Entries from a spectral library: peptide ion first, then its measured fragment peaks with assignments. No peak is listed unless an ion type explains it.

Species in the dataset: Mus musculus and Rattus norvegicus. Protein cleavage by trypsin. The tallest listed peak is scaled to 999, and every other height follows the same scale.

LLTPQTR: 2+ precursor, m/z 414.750
mz 501.278 intens 999 [y4]
mz 602.325 intens 998 [y5]
mz 199.180 intens 874 [a2]
mz 227.175 intens 443 [b2]
mz 251.142 intens 346 [y4++]
mz 175.119 intens 254 [y1]
mz 715.408 intens 208 [y6]
mz 404.226 intens 169 [y3]
mz 292.662 intens 122 [y5-H2O++]
mz 349.203 intens 112 [y6-H2O++]
mz 697.399 intens 95 [y6-H2O]
mz 301.665 intens 87 [y5++]
mz 276.166 intens 83 [y2]
mz 215.139 intens 74 [int LT]
mz 484.252 intens 67 [y4-NH3]
mz 226.118 intens 58 [int PQ]
mz 158.092 intens 57 [y1-NH3]
mz 584.314 intens 55 [y5-H2O]
mz 101.071 intens 51 [imm Q]
mz 387.198 intens 50 [y3-NH3]
mz 197.129 intens 43 [int LT-H2O]
mz 187.144 intens 41 [int LT-CO]
mz 327.167 intens 39 [int TPQ]
Confidence in the match: firm, 99%

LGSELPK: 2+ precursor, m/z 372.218
mz 244.166 intens 999 [y2]
mz 630.344 intens 666 [y6]
mz 129.102 intens 504 [y1-H2O]
mz 147.113 intens 295 [y1]
mz 573.323 intens 168 [y5]
mz 130.086 intens 166 [y1-NH3]
mz 226.155 intens 144 [y2-H2O]
mz 143.118 intens 125 [a2]
mz 171.113 intens 109 [b2]
Confidence in the match: good, 95%